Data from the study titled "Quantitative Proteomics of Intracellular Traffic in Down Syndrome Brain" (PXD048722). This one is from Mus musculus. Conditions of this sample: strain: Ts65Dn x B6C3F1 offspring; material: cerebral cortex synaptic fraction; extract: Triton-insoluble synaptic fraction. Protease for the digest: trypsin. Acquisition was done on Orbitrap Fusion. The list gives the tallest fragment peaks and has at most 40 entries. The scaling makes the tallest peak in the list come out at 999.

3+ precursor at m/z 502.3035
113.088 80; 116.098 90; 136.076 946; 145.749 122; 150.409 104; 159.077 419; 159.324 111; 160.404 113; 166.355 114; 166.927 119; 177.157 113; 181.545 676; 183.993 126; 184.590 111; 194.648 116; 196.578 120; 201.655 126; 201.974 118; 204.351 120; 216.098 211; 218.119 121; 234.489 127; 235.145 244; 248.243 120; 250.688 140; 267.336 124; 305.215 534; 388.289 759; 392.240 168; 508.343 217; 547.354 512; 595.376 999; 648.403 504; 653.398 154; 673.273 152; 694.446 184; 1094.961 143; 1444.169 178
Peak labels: Y immonium 136.076 | b2 159.077 | b3 216.098 | whole tag 305.215 | y2 508.343 | internal GGK(tmtpro) 547.354 | y3 595.376 | b4 648.403 | internal GK(tmtpro)Y 653.398 | y4 694.446
Leading candidate: TGGK(tmtpro)YVSGK(tmtpro), 99%
Modified residues: a TMTpro tag on K4 and a TMTpro tag on K9 | Formula: C55[13C]14H115N13[15N]4O19 | Monoisotopic mass: 1503.8906 Da | Matched intensity: 50% | Backbone bonds with an ion: 6 of 8 | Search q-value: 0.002 | Protein: BTB/POZ domain-containing protein 8 (Btbd8, D3YUB6) | Protein positions: 618-626 | Organism: Mus musculus | Precursor neutral mass: 1503.889 Da | Residues the ladder does not order: T1-G2, G8-K9